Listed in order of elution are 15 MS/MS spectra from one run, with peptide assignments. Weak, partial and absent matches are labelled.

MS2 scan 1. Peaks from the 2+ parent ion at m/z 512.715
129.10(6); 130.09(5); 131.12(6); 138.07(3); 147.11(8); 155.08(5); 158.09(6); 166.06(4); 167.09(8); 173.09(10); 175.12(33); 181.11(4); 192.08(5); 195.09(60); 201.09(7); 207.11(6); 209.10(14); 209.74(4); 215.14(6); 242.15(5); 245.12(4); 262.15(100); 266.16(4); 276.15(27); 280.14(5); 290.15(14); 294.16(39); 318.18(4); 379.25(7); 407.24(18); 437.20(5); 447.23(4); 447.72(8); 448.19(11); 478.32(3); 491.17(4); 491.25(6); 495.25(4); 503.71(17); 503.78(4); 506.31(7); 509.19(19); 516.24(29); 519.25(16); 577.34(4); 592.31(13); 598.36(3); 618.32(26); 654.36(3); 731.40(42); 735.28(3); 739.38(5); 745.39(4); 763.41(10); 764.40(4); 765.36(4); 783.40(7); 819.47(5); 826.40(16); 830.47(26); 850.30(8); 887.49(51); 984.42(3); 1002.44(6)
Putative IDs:
  EIEDPEDR and a sodium ion in place of a proton (+21.982 Da), position not fixed by the fragments, fairly high
Protein: Calnexin (CANX, P27824)
Assigned peaks: 175.12 y1 | 290.15 y2 | 516.24 y4 | 448.19 y7^2 | 509.19 b4 | 735.28 b6 | 158.09 y1-NH3 | 491.17 b4-H2O | 215.14 a2 | 503.71 parent-H2O^2

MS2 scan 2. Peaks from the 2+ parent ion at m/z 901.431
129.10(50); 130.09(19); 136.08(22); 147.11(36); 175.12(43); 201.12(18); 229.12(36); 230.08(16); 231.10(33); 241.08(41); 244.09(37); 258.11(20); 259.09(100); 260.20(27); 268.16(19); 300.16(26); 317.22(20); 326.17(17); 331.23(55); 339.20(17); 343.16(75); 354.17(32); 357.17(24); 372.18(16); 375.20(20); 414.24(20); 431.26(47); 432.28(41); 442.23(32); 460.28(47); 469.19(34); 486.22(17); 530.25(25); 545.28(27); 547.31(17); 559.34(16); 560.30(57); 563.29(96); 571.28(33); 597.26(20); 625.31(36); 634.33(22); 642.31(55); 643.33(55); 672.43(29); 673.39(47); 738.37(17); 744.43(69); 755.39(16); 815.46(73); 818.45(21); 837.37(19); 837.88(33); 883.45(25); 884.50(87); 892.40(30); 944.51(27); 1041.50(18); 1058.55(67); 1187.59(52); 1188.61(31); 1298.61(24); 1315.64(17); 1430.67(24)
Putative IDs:
  EELDQENEAALENGIK, high
Modified residues: none
Protein: Matrin-3 (MATR3, P43243)
Assigned peaks: 147.11 y1 | 260.20 y2 | 317.22 y3 | 431.26 y4 | 560.30 y5 | 673.39 y6 | 744.43 y7 | 815.46 y8 | 944.51 y9 | 1058.55 y10 | 1187.59 y11 | 1315.64 y12 | 1430.67 y13 | 259.09 b2 | 372.18 b3 | 129.10 y1-H2O | 130.09 y1-NH3 | 414.24 y4-NH3 | 1298.61 y12-NH3 | 241.08 b2-H2O | 354.17 b3-H2O | 469.19 b4-H2O | 597.26 b5-H2O | 231.10 a2 | 201.12 internal LD-CO | 229.12 internal LD | 244.09 internal DQ | 258.11 internal QE | 357.17 internal LDQ | 486.22 internal ELDQ

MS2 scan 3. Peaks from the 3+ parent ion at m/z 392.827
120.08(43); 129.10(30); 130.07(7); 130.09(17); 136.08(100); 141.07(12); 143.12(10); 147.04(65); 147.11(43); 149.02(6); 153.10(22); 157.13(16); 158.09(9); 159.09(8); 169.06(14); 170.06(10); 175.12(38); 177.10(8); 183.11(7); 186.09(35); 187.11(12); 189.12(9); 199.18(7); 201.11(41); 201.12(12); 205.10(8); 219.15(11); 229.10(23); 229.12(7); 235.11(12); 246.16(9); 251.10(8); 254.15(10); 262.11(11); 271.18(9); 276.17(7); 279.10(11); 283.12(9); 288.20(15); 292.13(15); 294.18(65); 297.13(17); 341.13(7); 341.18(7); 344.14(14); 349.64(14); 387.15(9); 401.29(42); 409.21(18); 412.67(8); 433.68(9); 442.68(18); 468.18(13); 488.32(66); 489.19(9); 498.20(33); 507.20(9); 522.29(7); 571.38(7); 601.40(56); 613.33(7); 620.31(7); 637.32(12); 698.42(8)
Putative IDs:
  YEWDVAEAR with a calcium ion in place of two protons (+37.947 Da) (unlocalised), fairly high
Protein: Elongation factor 2 (EEF2, P13639)
Assigned peaks: 175.12 y1 | 246.16 y2 | 349.64 y6^2 | 442.68 y7^2 | 507.20 y8^2 | 158.09 y1-NH3 | 341.13 y6-NH3^2 | 433.68 y7-H2O^2 | 498.20 y8-H2O^2 | 387.15 parent-NH3^3 | 136.08 immonium Y | 159.09 immonium W

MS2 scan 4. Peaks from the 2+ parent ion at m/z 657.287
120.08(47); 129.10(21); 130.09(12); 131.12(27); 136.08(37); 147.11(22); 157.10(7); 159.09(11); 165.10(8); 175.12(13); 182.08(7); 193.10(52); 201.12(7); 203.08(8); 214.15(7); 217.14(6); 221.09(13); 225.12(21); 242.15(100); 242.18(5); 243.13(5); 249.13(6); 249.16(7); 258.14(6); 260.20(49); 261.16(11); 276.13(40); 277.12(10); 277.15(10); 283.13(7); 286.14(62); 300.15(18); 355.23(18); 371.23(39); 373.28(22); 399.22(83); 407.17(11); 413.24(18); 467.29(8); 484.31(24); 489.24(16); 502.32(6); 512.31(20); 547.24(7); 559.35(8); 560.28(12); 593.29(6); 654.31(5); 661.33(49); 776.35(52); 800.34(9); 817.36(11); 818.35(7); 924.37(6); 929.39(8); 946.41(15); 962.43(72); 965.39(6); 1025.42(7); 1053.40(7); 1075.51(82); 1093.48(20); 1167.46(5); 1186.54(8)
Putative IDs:
  GYFEYIEENK with a sodium ion in place of a proton (+21.982 Da) (unlocalised), medium
Assigned peaks: 147.11 y1 | 261.16 y2 | 654.31 y5 | 817.36 y6 | 946.41 y7 | 1093.48 y8 | 547.24 y8^2 | 221.09 b2 | 1167.46 b9 | 129.10 y1-H2O | 130.09 y1-NH3 | 800.34 y6-NH3 | 929.39 y7-NH3 | 203.08 b2-H2O | 193.10 a2 | 120.08 immonium F | 136.08 immonium Y

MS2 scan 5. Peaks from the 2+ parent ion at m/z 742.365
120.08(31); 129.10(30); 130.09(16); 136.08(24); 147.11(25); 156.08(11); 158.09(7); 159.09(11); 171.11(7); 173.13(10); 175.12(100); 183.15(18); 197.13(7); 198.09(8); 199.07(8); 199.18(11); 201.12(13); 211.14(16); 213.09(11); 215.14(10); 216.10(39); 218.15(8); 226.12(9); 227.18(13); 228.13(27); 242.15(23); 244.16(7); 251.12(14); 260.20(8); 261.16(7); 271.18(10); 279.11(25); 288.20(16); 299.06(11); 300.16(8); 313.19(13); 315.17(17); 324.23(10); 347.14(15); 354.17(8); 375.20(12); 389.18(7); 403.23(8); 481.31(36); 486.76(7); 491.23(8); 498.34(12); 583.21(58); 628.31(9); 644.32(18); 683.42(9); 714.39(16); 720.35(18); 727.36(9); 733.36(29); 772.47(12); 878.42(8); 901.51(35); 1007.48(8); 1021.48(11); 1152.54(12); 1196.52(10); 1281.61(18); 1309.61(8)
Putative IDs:
  SQVMDEATALQLR + a sodium ion in place of a proton (+21.982 Da) (site open), fairly high
Protein: Plectin (PLEC, Q15149)
Assigned peaks: 175.12 y1 | 288.20 y2 | 772.47 y7 | 901.51 y8 | 216.10 b2 | 315.17 b3 | 583.21 b5 | 1196.52 b11 | 1309.61 b12 | 158.09 y1-NH3 | 271.18 y2-NH3 | 683.42 y6-H2O | 1152.54 y10-NH3 | 198.09 b2-H2O | 199.07 b2-NH3 | 1281.61 a12 | 733.36 parent-H2O^2 | 313.19 internal ALQ

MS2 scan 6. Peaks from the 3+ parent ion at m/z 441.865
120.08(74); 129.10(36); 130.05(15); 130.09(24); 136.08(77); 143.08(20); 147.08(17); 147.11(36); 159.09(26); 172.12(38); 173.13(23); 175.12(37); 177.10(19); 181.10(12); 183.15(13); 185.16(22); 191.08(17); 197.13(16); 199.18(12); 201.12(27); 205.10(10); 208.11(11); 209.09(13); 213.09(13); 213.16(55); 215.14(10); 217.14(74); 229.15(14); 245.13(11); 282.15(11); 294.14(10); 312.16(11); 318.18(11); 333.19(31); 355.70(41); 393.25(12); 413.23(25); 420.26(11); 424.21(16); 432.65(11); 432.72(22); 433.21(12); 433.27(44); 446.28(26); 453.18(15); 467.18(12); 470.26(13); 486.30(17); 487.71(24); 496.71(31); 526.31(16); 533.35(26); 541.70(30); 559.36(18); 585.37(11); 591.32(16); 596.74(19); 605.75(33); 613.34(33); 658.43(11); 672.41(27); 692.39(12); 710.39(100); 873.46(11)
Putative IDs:
  ISMPDVDLHMK plus a calcium ion in place of two protons (+37.947 Da), site not determined, low
Assigned peaks: 147.11 y1 | 208.11 y3^2 | 496.71 y8^2 | 605.75 y10^2 | 201.12 b2 | 129.10 y1-H2O | 130.09 y1-NH3 | 487.71 y8-H2O^2 | 596.74 y10-H2O^2 | 173.13 a2

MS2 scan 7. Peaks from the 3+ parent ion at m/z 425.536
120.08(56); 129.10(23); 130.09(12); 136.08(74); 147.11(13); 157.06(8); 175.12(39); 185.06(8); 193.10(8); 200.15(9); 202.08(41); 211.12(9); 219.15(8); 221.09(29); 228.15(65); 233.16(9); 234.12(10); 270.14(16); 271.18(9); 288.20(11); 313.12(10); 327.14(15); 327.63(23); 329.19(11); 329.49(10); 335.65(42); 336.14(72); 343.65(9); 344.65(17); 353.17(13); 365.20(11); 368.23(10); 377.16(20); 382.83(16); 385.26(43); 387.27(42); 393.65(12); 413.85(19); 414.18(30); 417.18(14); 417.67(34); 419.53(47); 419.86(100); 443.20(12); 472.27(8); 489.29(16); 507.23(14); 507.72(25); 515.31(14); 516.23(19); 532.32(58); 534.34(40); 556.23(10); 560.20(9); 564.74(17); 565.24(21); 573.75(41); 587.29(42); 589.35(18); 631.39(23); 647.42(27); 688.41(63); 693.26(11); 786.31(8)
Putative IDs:
  RAPFDLFENK + a calcium ion in place of two protons (+37.947 Da) (site open), fairly high
Assigned peaks: 147.11 y1 | 228.15 b2 | 472.27 b4 | 313.12 b5^2 | 443.20 b7^2 | 507.72 b8^2 | 564.74 b9^2 | 129.10 y1-H2O | 130.09 y1-NH3 | 786.31 y6-NH3 | 393.65 y6-NH3^2 | 211.12 b2-NH3 | 556.23 b9-NH3^2 | 200.15 a2 | 419.53 parent-H2O^3 | 419.86 parent-NH3^3 | 120.08 immonium F

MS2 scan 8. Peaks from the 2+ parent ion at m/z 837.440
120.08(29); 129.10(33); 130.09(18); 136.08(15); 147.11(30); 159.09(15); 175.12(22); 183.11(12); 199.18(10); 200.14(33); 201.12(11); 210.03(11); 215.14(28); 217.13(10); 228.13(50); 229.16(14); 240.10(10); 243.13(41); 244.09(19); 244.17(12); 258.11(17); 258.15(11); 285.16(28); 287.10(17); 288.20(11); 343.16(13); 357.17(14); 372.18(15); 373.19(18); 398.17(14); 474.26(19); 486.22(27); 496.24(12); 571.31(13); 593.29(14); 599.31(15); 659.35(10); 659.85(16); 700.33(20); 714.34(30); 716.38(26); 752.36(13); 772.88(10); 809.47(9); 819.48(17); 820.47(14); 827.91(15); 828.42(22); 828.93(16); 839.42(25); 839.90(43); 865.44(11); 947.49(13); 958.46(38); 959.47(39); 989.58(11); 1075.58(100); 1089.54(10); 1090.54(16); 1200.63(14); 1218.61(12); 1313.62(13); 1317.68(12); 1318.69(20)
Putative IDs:
  LEENLPILQQPTEK and a sodium ion in place of a proton (+21.982 Da), position not fixed by the fragments, fairly high
Protein: Perilipin-3 (PLIN3, O60664)
Assigned peaks: 147.11 y1 | 496.24 y4 | 752.36 y6 | 865.44 y7 | 1075.58 y9 | 716.38 y12^2 | 243.13 b2 | 372.18 b3 | 486.22 b4 | 599.31 b5 | 129.10 y1-H2O | 130.09 y1-NH3 | 215.14 a2 | 571.31 a5 | 828.42 parent-H2O^2 | 828.93 parent-NH3^2 | 357.17 internal ENL

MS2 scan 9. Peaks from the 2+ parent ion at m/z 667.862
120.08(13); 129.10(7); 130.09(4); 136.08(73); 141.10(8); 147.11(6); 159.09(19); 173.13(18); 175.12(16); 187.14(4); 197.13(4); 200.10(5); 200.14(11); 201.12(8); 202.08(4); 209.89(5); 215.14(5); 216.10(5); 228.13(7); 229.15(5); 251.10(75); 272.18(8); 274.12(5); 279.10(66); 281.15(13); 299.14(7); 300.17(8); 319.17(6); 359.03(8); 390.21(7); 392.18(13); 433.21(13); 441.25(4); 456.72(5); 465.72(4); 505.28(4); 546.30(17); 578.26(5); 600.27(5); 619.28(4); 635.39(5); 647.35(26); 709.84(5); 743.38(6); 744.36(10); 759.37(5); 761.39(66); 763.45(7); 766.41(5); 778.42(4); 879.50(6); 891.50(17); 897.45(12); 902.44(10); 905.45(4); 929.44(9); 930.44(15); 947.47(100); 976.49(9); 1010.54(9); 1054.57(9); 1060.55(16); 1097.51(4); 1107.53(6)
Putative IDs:
  LTLHGLQQYYV, medium
Assigned peaks: 281.15 y2 | 215.14 b2 | 635.39 b6 | 763.45 b7 | 891.50 b8 | 1054.57 b9 | 197.13 b2-H2O | 187.14 a2 | 136.08 immonium Y

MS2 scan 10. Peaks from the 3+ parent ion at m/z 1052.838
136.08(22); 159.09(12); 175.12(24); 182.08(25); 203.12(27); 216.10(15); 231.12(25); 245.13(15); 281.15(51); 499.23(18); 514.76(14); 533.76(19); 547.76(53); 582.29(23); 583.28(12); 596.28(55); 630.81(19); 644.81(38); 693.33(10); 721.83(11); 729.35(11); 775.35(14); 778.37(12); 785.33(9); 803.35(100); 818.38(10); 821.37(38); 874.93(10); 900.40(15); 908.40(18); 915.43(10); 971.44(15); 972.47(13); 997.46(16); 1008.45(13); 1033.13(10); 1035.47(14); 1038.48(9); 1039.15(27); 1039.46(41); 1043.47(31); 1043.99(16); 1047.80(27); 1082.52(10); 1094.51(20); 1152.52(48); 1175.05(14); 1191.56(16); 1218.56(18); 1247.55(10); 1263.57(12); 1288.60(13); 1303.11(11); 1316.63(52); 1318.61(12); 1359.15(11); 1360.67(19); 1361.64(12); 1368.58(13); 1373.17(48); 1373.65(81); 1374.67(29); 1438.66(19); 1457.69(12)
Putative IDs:
  YGPQYGHPPPPPPPPEYGPHADSPVLMVY, fairly high
Modified residues: none
Protein: Heterogeneous nuclear ribonucleoprotein L (HNRNPL, P14866)
Assigned peaks: 182.08 y1 | 281.15 y2 | 803.35 b7 | 900.40 b8 | 997.46 b9 | 499.23 b9^2 | 1094.51 b10 | 547.76 b10^2 | 1191.56 b11 | 596.28 b11^2 | 1288.60 b12 | 644.81 b12^2 | 693.33 b13^2 | 1175.05 b22^2 | 1218.56 b23^2 | 1316.63 b25^2 | 1373.17 b26^2 | 1438.66 b27^2 | 785.33 b7-H2O | 775.35 a7 | 203.12 internal MV-CO | 231.12 internal MV | 245.13 internal LM | 136.08 immonium Y

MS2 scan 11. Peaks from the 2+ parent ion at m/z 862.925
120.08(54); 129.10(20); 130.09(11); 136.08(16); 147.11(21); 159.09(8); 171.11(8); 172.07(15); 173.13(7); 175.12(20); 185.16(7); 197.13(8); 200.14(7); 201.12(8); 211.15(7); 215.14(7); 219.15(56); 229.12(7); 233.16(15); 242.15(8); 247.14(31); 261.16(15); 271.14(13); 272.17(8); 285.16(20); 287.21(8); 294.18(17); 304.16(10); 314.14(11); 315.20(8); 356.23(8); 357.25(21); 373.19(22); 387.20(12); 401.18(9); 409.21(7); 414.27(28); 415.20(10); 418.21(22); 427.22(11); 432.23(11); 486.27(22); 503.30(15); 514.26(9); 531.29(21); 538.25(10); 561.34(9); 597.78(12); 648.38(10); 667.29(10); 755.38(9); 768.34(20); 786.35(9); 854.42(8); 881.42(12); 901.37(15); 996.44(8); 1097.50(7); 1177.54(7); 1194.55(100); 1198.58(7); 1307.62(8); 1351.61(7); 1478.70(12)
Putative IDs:
  FVGNLPTDITEEDFK, high
Modified residues: none
Protein: Paraspeckle component 1 (PSPC1, Q8WXF1)
Assigned peaks: 147.11 y1 | 294.18 y2 | 409.21 y3 | 538.25 y4 | 667.29 y5 | 768.34 y6 | 881.42 y7 | 996.44 y8 | 1097.50 y9 | 1194.55 y10 | 597.78 y10^2 | 1478.70 y13 | 247.14 b2 | 304.16 b3 | 418.21 b4 | 531.29 b5 | 129.10 y1-H2O | 130.09 y1-NH3 | 401.18 b4-NH3 | 514.26 b5-NH3 | 219.15 a2 | 503.30 a5 | 172.07 internal GN | 197.13 internal IT-H2O | 201.12 internal DI-CO | 211.15 internal LP | 215.14 internal IT | 229.12 internal DI | 271.14 internal VGN | 285.16 internal GNL | 314.14 internal PTD | 427.22 internal LPTD | 120.08 immonium F

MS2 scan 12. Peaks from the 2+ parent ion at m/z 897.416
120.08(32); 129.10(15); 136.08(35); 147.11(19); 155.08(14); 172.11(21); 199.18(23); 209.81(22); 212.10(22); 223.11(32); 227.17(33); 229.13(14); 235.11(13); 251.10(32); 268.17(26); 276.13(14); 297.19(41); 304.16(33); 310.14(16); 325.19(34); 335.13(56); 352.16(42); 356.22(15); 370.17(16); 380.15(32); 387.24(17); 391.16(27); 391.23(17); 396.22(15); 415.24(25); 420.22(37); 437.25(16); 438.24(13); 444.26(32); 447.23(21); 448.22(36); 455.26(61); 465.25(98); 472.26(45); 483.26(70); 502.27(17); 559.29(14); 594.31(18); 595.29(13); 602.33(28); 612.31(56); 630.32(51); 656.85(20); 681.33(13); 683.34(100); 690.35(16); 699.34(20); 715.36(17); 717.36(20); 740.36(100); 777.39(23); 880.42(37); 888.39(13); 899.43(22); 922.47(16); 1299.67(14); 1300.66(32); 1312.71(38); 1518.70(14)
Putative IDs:
  FQDLGAAYEVLSDSEK plus a sodium ion in place of a proton (+21.982 Da), site not determined, very low
Assigned peaks: 147.11 y1 | 777.39 y7 | 276.13 b2 | 391.16 b3 | 1518.70 b14 | 129.10 y1-H2O | 888.39 parent-H2O^2 | 120.08 immonium F | 136.08 immonium Y

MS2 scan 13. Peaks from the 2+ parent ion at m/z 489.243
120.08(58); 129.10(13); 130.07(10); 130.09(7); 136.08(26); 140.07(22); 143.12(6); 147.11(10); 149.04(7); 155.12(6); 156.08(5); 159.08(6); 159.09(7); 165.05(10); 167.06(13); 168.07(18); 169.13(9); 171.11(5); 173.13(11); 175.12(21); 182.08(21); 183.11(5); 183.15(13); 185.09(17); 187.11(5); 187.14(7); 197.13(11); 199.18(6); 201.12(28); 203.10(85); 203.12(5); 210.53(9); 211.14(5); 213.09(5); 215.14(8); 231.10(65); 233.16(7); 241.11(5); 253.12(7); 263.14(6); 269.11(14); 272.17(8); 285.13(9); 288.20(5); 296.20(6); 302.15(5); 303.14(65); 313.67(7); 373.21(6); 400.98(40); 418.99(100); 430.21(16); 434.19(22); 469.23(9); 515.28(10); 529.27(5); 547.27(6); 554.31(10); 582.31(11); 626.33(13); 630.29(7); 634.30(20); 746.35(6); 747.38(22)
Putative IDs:
  TELSLMHF, high
Modified residues: none
Protein: Autophagy-related protein 9A (ATG9A, Q7Z3C6)
Assigned peaks: 303.14 y2 | 434.19 y3 | 547.27 y4 | 634.30 y5 | 747.38 y6 | 231.10 b2 | 285.13 y2-H2O | 213.09 b2-H2O | 203.10 a2 | 469.23 internal SLMH | 120.08 immonium F

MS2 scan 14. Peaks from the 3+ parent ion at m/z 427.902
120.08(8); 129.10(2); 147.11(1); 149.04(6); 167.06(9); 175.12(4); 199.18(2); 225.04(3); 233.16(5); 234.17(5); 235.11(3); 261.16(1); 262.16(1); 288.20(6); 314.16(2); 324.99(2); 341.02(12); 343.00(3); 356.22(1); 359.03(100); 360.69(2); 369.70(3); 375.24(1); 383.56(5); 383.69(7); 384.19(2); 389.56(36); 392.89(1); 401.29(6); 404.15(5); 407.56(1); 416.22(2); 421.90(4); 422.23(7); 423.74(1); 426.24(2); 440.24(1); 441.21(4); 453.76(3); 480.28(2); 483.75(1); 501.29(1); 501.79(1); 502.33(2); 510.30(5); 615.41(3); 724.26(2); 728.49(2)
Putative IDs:
  DFLLKPELLR and a calcium ion in place of two protons (+37.947 Da), position not fixed by the fragments, low
Assigned peaks: 175.12 y1 | 288.20 y2 | 401.29 y3 | 453.76 y7^2 | 510.30 y8^2 | 389.56 y9^3 | 441.21 b7^2 | 501.29 y8-H2O^2 | 501.79 y8-NH3^2 | 235.11 a2 | 421.90 parent-H2O^3 | 422.23 parent-NH3^3 | 120.08 immonium F

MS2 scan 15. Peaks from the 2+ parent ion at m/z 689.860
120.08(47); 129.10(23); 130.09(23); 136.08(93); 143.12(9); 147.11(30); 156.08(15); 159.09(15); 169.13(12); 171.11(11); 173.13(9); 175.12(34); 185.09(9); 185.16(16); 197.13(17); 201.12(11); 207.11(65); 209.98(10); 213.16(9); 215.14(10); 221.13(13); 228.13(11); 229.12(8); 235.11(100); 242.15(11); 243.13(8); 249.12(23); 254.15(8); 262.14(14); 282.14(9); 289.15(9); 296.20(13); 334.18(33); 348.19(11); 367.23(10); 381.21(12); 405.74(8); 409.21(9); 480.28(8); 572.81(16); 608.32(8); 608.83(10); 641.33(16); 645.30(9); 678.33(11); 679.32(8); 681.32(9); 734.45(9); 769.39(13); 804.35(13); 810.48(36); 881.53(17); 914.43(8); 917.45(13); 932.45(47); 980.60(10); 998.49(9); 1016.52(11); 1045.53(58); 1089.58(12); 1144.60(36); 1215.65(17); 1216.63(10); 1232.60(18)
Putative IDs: none found

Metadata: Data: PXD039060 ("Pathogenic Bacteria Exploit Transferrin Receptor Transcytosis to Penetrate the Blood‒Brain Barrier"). Sampled organism(s): Homo sapiens. Recorded for this sample: strain: HBMEC (human brain microvascular endothelial cells). Proteins were proteolysed with trypsin. Measured on Q Exactive HF (HCD).